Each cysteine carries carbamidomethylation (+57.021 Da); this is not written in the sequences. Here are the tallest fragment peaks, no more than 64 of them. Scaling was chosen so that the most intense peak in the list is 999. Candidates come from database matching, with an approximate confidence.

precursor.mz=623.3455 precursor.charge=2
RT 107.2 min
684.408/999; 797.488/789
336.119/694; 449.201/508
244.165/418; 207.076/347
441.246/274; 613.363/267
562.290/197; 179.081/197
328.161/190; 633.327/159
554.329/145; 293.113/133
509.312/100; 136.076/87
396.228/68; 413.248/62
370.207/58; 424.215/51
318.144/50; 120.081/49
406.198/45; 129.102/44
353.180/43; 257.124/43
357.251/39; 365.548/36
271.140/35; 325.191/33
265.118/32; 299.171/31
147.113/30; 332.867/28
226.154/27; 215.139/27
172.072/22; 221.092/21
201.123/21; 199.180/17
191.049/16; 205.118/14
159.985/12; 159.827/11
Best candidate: [Carbamyl]-YEILAANAIPK - 90%
PTMs: carbamylation on the N-terminus
Monoisotopic mass: 1244.6765 Da
Mass error: -0.0 ppm
From protein: Myosin-11 (MYH11, P35749)
Position in protein: 728-738
Taxon: Homo sapiens
Observed mass: 1244.676 Da
Order not fixed by the main ion series: A6-A8
What each peak is: y1-H2O = 129.102; Imm-Y = 136.076; y1 = 147.113; a1 = 179.081; b1 = 207.076; y2-H2O = 226.154; y2 = 244.165; int. AAN = 257.124; int. NAI = 299.171; int. AANA = 328.161; b2 = 336.119; y3 = 357.251; int. LAAN = 370.207; b3 = 449.201; b4 = 562.290; y6 = 613.363; b5 = 633.327; y7 = 684.408; y8 = 797.488

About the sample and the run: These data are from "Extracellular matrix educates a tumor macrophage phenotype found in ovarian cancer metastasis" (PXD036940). Biological source: Homo sapiens. The study asks whether the tumor extracellular matrix directly educates tumor-associated macrophage phenotypes in ovarian cancer omental metastasis. Patient metastatic tissues were decellularized, and their ECM composition was profiled by ECM-focused proteomics; these profiles were grouped into ECM composition groups and related to disease score and immune cell counts. Monocytes were then cultured on the decellularized tissues. Conditions of this sample: clinical group: ovarian cancer metastasis; extract: ECM enrichment, urea solubilization, trypsin digest. Digestion was done with trypsin. Measured on Q Exactive.